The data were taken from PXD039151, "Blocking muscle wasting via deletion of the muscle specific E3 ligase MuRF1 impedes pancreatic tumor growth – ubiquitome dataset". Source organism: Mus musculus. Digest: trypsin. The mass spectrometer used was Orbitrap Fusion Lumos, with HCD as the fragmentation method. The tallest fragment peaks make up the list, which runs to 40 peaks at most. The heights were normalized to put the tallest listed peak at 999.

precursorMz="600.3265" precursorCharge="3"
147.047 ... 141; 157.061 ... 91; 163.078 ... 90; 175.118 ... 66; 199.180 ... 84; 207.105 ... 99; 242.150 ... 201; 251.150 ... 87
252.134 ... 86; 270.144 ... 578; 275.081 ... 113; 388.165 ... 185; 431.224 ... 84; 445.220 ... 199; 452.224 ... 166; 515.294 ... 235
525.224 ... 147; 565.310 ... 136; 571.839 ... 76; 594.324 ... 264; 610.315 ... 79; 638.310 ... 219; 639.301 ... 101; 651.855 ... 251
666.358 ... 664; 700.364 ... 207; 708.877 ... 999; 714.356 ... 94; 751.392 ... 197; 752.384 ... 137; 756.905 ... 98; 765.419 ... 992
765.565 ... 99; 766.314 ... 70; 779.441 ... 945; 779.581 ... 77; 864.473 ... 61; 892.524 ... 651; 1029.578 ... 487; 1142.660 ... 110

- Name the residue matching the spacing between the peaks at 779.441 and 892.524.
  Here the gap is 113.083, a match for leucine or isoleucine (L/I) with its residue mass of 113.084.

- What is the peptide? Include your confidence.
  (+27.99)-QLLNC(+57.02)LHIITLYNR [highly likely]

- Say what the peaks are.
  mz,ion
157.061,b1
175.118,y1
242.150,a2
251.150,int. LH
252.134,b2-H2O
270.144,b2
275.081,int. NC(+57.02)
388.165,int. LNC(+57.02)
445.220,b7-H2O²⁺
452.224,y3
515.294,y8²⁺
525.224,int. NC(+57.02)LH
565.310,y4
571.839,y9²⁺
594.324,p-H2O³⁺
639.301,b5-H2O
651.855,y10²⁺
666.358,y5
700.364,y11-NH3²⁺
708.877,y11²⁺
752.384,b6-H2O
756.905,y12-NH3²⁺
765.419,y12²⁺
779.441,y6
892.524,y7
1029.578,y8
1142.660,y9